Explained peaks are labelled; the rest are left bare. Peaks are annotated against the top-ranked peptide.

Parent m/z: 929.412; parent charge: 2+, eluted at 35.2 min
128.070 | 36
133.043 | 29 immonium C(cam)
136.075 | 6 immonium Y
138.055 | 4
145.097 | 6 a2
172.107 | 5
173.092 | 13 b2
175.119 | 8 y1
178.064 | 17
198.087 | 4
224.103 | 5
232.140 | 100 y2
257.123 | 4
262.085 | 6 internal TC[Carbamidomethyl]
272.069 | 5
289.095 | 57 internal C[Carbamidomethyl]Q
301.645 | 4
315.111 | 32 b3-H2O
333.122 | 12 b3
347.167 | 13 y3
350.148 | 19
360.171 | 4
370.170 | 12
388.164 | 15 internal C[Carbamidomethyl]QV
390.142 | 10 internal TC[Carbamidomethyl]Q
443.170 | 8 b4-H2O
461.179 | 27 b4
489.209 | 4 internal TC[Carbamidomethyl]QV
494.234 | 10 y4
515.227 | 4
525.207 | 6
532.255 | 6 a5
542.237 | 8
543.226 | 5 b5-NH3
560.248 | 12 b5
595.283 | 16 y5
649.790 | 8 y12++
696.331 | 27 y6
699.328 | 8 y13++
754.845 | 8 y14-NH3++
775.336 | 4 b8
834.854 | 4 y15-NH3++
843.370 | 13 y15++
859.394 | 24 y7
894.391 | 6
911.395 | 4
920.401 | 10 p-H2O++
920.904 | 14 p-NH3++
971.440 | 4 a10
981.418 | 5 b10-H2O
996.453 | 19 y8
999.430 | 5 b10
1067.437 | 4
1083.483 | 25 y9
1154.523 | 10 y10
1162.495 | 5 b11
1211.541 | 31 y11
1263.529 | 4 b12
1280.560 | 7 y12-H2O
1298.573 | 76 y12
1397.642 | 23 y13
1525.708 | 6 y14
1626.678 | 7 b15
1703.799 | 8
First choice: ATC[Carbamidomethyl]QVSGASHYTTFDGR, very strong, 99%
Modified residues: carbamidomethylation on C3
Calculated monoisotopic mass: 1856.8112 Da
Share of listed intensity explained: 82%
Cleavages seen: 15 of 16
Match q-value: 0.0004
Measured neutral mass: 1856.809 Da
Specificity: one end was not made by the enzyme

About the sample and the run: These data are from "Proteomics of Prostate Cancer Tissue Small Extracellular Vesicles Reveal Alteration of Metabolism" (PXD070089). In terms of species, the sample is from Mus musculus. Conditions of this sample: material: prostate tissue small extracellular vesicles; extract: ultracentrifugation with iodixanol density cushion. Cleaved with trypsin. Setup: Q Exactive HF, HCD.